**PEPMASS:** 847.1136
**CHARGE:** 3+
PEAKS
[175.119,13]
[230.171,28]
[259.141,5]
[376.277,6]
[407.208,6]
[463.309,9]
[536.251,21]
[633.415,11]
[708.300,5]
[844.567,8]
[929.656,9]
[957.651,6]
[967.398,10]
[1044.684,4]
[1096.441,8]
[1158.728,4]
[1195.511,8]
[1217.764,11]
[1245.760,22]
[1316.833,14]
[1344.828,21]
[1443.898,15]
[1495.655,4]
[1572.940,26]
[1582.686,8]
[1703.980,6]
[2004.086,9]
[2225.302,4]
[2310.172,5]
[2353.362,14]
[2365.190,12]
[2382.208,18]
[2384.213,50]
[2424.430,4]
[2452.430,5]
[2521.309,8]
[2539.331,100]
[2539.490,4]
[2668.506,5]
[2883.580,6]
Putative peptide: (ac)-SK(tmt)K(tmt)ISGGSVVEMQGDEMTR
Confidence: very strong
Next best: none in contention
Modifications: acetylation on the N-terminus, a TMT 6/10/11-plex tag on K2 and a TMT 6/10/11-plex tag on K3
Formula: C100[13C]8H185N27[15N]2O36S2
Error: +0.1 ppm
Bonds covered: 13 of 18
Source protein: Isocitrate dehydrogenase [NADP] cytoplasmic (IDH1, O75874)
Location: 2-20
Protein's organism: Homo sapiens
Measured neutral mass: 2538.319 Da
Annotated peaks: 175.119 = y1, 407.208 = y3, 536.251 = y4, 708.300 = y6, 967.398 = y8, 1096.441 = y9, 1195.511 = y10, 1495.655 = y14, 1582.686 = y15, 844.567 = b3, 957.651 = b4, 1044.684 = b5, 1158.728 = b7, 1245.760 = b8, 1344.828 = b9, 1443.898 = b10, 1572.940 = b11, 1703.980 = b12, 2004.086 = b15, 259.141 = y2-NH3, 929.656 = a4, 1217.764 = a8, 1316.833 = a9, 2539.331 = precursor, 230.171 = cleaved tag

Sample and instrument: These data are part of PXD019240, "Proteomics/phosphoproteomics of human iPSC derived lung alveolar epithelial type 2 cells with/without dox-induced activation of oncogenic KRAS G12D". The sample was sourced from Homo sapiens. Sample details: strain: iPSC line with NKX2-1 GFP and SFTPC tdTomato reporters; material: iPSC-derived alveolar epithelial type 2 cells; genotype: doxycycline-inducible KRAS G12D in AAVS1; extract: whole proteome; tmt mix: doxycycline vs vehicle. Protease for the digest: trypsin. Instrument: Q Exactive HF-X. The peak lists were processed by MaxQuant, which moves fragments of known charge to their 1+ m/z.